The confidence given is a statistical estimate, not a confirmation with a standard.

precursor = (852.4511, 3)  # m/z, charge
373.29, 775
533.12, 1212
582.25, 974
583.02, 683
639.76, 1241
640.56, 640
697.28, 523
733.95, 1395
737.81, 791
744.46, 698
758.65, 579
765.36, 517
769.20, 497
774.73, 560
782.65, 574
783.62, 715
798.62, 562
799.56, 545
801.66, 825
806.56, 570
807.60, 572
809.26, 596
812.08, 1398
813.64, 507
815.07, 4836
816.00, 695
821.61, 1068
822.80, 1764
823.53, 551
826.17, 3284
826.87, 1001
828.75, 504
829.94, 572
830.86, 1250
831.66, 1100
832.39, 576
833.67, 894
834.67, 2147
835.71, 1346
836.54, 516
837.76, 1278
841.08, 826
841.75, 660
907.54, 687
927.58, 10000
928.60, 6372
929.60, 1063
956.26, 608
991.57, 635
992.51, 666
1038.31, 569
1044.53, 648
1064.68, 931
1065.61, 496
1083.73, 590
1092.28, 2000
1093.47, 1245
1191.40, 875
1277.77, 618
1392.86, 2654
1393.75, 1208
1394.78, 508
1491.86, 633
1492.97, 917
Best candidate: LKDANRFFVADDVHPQTLDVVR (confidence 0.90)
Modified residues: none | Chemical formula: C114H179N33O34 | Theoretical neutral mass: 2554.3292 Da | Precursor mass error: +0.9 ppm | Share of listed intensity explained: 47% | Cleavages seen: 8 of 21 | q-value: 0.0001 | Order not shown by the fragments: L1-D3, A4-F8, V9-D11, P15-D19
Marked peaks: 373.29: y3, 533.12: y9++, 582.25: b10++ or y10++, 639.76: b11++ or y11++, 733.95: y19+++, 782.65: y14++, 815.07: b14++, 927.58: y8, 928.60: y8 M+1, 992.51: b8, 1064.68: y9, 1065.61: y9 M+1, 1092.28: b19++, 1191.40: b21++, 1277.77: b11, 1392.86: b12, 1491.86: b13

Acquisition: Proteins were proteolysed with trypsin. Acquisition details: instrument LTQ Orbitrap Elite, fragmentation CID. Fragments were measured at unit resolution, so match them within 0.5 m/z.